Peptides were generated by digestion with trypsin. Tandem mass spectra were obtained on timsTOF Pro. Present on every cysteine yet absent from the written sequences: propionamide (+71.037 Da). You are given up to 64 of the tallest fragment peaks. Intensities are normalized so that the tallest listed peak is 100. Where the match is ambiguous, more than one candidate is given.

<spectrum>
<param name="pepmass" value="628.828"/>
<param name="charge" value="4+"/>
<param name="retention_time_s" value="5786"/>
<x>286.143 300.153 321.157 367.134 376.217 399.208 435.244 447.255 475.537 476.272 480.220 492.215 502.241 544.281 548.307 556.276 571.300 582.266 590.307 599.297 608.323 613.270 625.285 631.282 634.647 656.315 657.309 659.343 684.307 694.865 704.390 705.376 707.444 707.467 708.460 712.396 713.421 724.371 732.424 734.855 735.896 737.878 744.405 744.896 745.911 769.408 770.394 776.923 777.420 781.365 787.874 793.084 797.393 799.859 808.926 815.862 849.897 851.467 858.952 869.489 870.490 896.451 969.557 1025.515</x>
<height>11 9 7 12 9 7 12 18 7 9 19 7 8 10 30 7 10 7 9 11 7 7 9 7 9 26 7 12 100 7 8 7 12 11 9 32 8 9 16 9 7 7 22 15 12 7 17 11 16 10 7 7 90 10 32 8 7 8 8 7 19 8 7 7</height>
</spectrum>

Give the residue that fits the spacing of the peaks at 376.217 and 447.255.
Gap: 71.038 | Match: alanine (A) | Residue mass: 71.037

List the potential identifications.
1. IHDNFGIVEGLM[+15.9949]TTVHAITATQK [near certain, 99%]

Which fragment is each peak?
300.15 -> int EGL, 367.13 -> int HDN, 376.22 -> y3, 399.21 -> b7++, 435.24 -> y8++, 447.26 -> y4, 476.27 -> y9-NH3++, 480.22 -> b4, 548.31 -> y5, 656.32 -> a6, 659.34 -> y12++, 684.31 -> b6, 712.40 -> y14-CH4SO++, 732.42 -> y7, 735.90 -> y14-NH3++, 744.41 -> y14++, 776.92 -> y15-CH4SO++, 777.42 -> y15-CH4SO++ isotope, 797.39 -> b7, 808.93 -> y15++, 851.47 -> y8-H2O, 869.49 -> y8, 896.45 -> b8, 1025.52 -> b9